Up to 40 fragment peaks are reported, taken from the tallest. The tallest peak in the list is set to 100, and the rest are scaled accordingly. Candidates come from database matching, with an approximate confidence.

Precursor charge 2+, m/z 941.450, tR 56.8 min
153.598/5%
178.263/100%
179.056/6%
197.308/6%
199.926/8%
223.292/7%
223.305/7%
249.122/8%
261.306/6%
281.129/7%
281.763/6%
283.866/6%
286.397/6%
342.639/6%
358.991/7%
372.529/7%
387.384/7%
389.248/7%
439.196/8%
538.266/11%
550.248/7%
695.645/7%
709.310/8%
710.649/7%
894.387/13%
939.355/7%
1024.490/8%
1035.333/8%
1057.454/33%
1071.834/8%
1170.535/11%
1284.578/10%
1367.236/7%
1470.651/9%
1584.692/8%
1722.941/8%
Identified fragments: {"y3+": 389.248, "y5+": 709.310, "y7+": 894.387, "y8+": 1057.454, "y9+": 1170.535, "y10+": 1284.578, "y13+": 1584.692}
Suggested sequence: LALDGQNIYNAC(cam)C(cam)TLR
How sure: probable
Modifications: carbamidomethylation on C12 and carbamidomethylation on C13
Formula: C78H128N24O26S2
Monoisotopic mass: 1880.8873 Da
Matched intensity: 23%
Backbone bonds with an ion: 7 of 15
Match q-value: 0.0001
Protein match: Polypyrimidine tract-binding protein 2 (PTBP2, A0A2I3LK42)
Protein positions: 236-251
Observed mass: 1880.885 Da
Order not shown by the fragments: L1-L3, D4-Q6, N10-A11, T14-R16

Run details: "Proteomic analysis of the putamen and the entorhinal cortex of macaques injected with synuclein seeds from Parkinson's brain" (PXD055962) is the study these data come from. Enzymatic digestion was performed using trypsin. Instrument and fragmentation method: Orbitrap Fusion Lumos, HCD.